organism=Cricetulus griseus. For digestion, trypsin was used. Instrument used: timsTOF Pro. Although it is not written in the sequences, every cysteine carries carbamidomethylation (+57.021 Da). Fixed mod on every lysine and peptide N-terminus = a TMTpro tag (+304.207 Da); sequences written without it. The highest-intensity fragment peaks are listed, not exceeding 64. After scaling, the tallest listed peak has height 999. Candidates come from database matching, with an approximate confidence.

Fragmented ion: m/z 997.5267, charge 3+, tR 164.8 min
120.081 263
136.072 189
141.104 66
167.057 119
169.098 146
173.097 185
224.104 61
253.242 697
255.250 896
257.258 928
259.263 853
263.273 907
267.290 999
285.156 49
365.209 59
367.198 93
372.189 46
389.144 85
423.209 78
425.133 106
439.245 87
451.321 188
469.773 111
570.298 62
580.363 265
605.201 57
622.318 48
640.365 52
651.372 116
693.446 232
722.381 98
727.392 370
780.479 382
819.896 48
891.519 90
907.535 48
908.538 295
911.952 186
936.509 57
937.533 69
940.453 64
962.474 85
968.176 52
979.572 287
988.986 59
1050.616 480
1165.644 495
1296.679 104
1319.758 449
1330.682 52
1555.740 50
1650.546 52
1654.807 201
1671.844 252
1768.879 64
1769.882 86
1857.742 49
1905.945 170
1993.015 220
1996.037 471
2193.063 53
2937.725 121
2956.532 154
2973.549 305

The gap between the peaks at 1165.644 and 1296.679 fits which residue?
They sit 131.035 apart, and that matches methionine (M) (residue mass 131.040).

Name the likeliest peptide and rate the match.
AYTSPLIDMFNNPATAAQSLEK
Confidence: 99%
Other possibilities: -

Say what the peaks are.
120.081 = immonium F, 372.189 = int(TAAQ), 451.321 = y1+, 570.298 = int(PLIDM), 580.363 = y2+, 640.365 = b3+, 651.372 = y10-H2O++, 693.446 = y3+, 727.392 = b4+, 780.479 = y4+, 891.519 = y5-NH3+, 908.538 = y5+, 937.533 = b6+, 962.474 = y15-NH3++, 979.572 = y6+, 1050.616 = b7+, 1165.644 = b8+, 1296.679 = b9+, 1319.758 = y10+, 1654.807 = b12-NH3+, 1671.844 = b12+, 1768.879 = b13+, 1769.882 = b13+ M+1

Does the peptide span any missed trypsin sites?
No site was missed.

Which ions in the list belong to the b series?
b3, b4, b6, b7, b8, b9, b12 and b13.